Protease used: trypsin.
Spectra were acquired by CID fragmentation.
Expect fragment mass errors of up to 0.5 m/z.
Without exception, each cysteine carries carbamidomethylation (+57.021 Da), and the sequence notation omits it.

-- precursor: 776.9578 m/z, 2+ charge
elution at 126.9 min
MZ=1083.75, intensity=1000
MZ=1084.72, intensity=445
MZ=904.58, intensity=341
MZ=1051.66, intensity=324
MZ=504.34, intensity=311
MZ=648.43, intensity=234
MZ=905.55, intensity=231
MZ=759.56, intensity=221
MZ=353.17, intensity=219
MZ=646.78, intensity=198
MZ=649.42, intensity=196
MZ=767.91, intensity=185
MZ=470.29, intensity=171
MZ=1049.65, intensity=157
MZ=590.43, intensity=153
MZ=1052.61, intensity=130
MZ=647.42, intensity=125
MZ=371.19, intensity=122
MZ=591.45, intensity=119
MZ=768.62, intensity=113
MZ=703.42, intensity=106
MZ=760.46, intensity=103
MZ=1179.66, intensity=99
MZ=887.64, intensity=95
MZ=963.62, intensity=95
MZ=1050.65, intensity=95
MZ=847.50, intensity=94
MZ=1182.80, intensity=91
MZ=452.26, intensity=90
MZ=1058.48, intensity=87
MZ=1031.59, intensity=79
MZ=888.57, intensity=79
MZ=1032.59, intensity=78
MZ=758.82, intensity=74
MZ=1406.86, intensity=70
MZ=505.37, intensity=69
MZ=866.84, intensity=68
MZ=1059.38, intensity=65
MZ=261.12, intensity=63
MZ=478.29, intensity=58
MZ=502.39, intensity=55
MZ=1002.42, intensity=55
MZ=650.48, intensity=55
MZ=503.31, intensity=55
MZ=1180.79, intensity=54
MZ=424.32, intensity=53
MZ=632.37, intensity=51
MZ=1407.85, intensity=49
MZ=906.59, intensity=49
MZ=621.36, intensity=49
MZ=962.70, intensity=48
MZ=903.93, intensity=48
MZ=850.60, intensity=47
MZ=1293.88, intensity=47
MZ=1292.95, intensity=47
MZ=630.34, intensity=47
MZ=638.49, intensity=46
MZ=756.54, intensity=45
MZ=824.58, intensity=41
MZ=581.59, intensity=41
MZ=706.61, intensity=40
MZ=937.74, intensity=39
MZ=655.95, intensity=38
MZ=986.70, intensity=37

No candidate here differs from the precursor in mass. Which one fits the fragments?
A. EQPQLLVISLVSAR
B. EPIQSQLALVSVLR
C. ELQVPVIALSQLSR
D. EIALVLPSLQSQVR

Best fit: C

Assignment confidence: secure, 99%
Fragment matches: 353.17 = b3-H2O; 371.19 = b3; 452.26 = b4-H2O; 470.29 = b4; 503.31 = y4; 590.43 = y5; 638.49 = a6; 648.43 = b6-H2O; 655.95 = y12++; 703.42 = y6; 756.54 = y7-H2O; 767.91 = precursor-H2O++; 850.60 = b8; 887.64 = y8; 963.62 = b9; 986.70 = y9; 1050.65 = b10; 1083.75 = y10; 1084.72 = y10 13C; 1182.80 = y11; 1406.86 = y13-NH3; 1407.85 = y13-NH3 13C